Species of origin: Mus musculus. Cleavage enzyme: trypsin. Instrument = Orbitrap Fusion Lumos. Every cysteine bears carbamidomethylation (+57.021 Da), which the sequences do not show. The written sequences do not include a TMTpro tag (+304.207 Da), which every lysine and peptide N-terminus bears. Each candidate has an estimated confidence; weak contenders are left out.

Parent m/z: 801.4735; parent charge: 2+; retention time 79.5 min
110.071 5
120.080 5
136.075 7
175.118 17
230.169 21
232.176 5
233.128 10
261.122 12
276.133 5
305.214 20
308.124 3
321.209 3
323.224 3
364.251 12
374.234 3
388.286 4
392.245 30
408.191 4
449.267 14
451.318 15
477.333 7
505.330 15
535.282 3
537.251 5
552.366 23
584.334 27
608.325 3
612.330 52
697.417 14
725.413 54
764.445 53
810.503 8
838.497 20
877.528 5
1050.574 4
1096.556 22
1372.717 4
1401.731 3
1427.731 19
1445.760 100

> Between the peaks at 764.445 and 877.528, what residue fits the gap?
The gap amounts to 113.083; the matching residue is leucine or isoleucine (L/I) at residue mass 113.084.

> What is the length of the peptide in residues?
The peptide has 9 residues.

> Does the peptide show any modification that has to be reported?
No, none to report.

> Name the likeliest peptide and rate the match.
SGYLLPDTK, probability 0.99

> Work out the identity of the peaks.
725.413 b4 | 764.445 y4 | 612.330 b3 | 392.245 b1 | 584.334 a3 | 552.366 y2 | 838.497 b5 | 305.214 intact tag | 451.318 y1 | 449.267 b2 | 697.417 a4 | 364.251 a1 | 810.503 a5 | 136.075 imm(Y) | 877.528 y5 | 1050.574 b7